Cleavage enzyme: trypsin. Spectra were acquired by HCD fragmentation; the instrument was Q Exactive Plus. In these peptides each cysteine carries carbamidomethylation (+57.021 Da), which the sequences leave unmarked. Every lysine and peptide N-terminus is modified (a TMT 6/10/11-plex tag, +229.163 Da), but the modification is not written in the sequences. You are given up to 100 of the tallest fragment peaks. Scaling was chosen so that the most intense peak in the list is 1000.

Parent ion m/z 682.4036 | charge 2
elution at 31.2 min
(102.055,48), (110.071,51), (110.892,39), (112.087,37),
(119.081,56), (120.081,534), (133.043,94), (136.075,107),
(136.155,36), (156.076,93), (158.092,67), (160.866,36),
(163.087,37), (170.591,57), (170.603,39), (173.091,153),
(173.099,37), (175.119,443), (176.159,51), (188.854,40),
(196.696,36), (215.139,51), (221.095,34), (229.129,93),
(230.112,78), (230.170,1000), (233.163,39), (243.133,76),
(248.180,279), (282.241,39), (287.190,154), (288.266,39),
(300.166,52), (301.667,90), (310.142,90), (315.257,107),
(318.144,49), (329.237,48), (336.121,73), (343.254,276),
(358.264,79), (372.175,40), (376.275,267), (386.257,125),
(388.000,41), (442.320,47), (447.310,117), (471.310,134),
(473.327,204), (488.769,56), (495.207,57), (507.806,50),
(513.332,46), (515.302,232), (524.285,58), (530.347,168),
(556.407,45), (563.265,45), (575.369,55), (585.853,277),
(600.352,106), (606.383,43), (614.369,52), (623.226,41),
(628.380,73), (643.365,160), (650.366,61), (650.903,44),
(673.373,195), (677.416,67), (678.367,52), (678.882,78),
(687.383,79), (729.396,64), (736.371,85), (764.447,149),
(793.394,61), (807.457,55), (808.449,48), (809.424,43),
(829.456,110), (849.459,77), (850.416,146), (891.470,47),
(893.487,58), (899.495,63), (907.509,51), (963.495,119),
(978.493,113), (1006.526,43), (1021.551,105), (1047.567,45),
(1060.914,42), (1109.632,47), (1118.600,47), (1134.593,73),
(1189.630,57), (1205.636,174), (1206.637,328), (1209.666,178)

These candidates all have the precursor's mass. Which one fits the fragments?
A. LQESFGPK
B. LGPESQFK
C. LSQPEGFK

Option A.

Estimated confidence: 0.99
Matched peaks: y1 376.28; y2 473.33; y3 530.35; y4 677.42; y5 764.45; y6 893.49; y7 1021.55; b1 343.25; b2 471.31; b3 600.35; b4 687.38; b6 891.47; y1-H2O 358.26; a1 315.26; imm(E) 102.06; imm(F) 120.08; whole tag 230.17